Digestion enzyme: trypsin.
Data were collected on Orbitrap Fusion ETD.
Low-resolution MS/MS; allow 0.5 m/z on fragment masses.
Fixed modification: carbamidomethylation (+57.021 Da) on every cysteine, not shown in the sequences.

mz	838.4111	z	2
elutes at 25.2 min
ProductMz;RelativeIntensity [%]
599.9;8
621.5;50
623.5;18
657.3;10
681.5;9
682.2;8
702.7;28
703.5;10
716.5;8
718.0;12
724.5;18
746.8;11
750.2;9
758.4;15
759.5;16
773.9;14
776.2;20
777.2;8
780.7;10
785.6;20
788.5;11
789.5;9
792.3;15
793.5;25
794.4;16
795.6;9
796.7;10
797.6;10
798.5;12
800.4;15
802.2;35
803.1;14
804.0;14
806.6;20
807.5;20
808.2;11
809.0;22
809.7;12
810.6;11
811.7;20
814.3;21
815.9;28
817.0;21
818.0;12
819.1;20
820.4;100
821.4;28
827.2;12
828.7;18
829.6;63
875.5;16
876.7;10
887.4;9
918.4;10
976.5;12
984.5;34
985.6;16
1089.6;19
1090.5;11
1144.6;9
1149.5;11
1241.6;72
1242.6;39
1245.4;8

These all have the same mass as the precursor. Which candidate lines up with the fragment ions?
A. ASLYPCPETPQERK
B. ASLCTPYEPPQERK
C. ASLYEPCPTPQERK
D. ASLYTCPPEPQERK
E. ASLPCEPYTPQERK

ASLYPCPETPQERK, candidate A. Matched b and y ion counts: 12 for A, 5 for B, 9 for C, 7 for D and 6 for E.

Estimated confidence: 0.99
Ions assigned:
| m/z | ion |
|---|---|
| 1241.6 | y10 |
| 829.6 | precursor-H2O++ |
| 621.5 | y10++ |
| 1242.6 | y10 iso1 |
| 984.5 | y8 |
| 985.6 | y8 iso1 |
| 758.4 | y6 |
| 918.4 | b8 |
| 657.3 | y5 |
| 1144.6 | y9 |
| 887.4 | y7 |